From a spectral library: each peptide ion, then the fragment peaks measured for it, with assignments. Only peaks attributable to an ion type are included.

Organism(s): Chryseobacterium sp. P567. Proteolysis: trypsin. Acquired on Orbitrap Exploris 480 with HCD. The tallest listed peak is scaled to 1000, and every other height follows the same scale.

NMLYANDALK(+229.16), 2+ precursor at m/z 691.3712
Peak: 136.075 / 311 immonium Y; Peak: 218.095 / 748 a(2); Peak: 229.064 / 74 b(2)-NH3;
Peak: 230.170 / 848 cleaved tag; Peak: 246.090 / 913 b(2); Peak: 249.159 / 140 LY-CO internal;
Peak: 277.154 / 108 LY internal; Peak: 301.114 / 80 AND internal; Peak: 342.147 / 115 b(3)-NH3;
Peak: 359.174 / 825 b(3); Peak: 376.275 / 1000 y(1); Peak: 489.359 / 464 y(2);
Peak: 560.396 / 437 y(3); Peak: 772.440 / 83 y(5)-NH3; Peak: 789.464 / 746 y(5);
Peak: 860.501 / 766 y(6); Peak: 1023.565 / 458 y(7); Peak: 1136.649 / 84 y(8)
Certainty: confident, 99%

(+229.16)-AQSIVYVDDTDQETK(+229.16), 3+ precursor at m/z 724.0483
Peak: 136.075 / 860 immonium Y; Peak: 217.081 / 69 DT internal; Peak: 230.170 / 381 cleaved tag;
Peak: 235.144 / 157 VY-CO internal; Peak: 263.139 / 86 VY internal; Peak: 358.711 / 62 y(4)-H2O²⁺;
Peak: 376.275 / 409 y(1); Peak: 429.266 / 89 b(2); Peak: 477.323 / 669 y(2);
Peak: 498.288 / 65 b(3)-H2O; Peak: 516.297 / 299 b(3); Peak: 588.358 / 72 y(3)-H2O;
Peak: 601.386 / 119 a(4); Peak: 606.366 / 364 y(3); Peak: 611.372 / 76 b(4)-H2O;
Peak: 629.381 / 617 b(4); Peak: 717.398 / 211 y(4)-NH3; Peak: 728.449 / 1000 b(5);
Peak: 734.424 / 190 y(4); Peak: 849.448 / 160 y(5); Peak: 891.511 / 436 b(6);
Peak: 950.499 / 65 y(6); Peak: 990.584 / 104 b(7); Peak: 1180.551 / 98 y(8)
Certainty: confident, 99%